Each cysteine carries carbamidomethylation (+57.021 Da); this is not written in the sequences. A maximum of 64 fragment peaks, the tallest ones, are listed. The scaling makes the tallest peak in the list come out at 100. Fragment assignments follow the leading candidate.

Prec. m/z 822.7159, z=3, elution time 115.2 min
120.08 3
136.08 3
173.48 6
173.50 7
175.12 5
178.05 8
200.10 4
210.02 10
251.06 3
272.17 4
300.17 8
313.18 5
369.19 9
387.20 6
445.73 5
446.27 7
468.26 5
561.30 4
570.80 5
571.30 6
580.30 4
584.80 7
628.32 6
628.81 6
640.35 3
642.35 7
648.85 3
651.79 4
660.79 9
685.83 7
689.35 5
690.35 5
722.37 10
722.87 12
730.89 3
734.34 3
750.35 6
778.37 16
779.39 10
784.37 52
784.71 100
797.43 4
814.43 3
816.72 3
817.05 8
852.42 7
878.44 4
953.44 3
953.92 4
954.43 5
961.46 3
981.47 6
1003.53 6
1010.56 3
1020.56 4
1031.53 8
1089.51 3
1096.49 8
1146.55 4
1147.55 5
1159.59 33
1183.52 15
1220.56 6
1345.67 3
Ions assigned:
m/z 175.12: y1+
m/z 446.27: y4+
m/z 561.30: y5+
m/z 689.35: y6+
m/z 852.42: y7+
m/z 981.47: y8+
m/z 1096.49: y9+
m/z 1183.52: y10+
m/z 660.79: y11++
m/z 784.37: y20+++
m/z 1146.55: b10+
m/z 685.83: b12++
m/z 953.44: b16++
m/z 651.79: y11-H2O++
m/z 816.72: precursor-H2O+++
m/z 817.05: precursor-NH3+++
m/z 120.08: Imm-F
m/z 136.08: Imm-Y
m/z 784.71: y20+++ 13C
m/z 1147.55: b10+ 13C
Likeliest peptide: DPGERFPLSFHSDEYQDALSR
Chance of being right: 0.99
Runners-up: nothing close
Chemical formula: C108H156N30O37 | Precursor mass error: +0.4 ppm | Matched intensity: 48% | Bonds covered: 10 of 20 | Source protein: N-acetylgalactosamine-6-sulfatase (Galns, Q571E4) | Protein positions: 445-465 | Order taken from the database: P2-F10, A18-S20

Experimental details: This sample is of Mus musculus origin. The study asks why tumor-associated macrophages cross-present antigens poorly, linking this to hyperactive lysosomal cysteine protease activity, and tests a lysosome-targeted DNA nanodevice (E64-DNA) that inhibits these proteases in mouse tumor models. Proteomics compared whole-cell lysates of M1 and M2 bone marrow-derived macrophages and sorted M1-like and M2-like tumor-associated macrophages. The digesting enzyme was trypsin. Tandem mass spectra were obtained on Orbitrap Fusion Lumos by means of HCD fragmentation.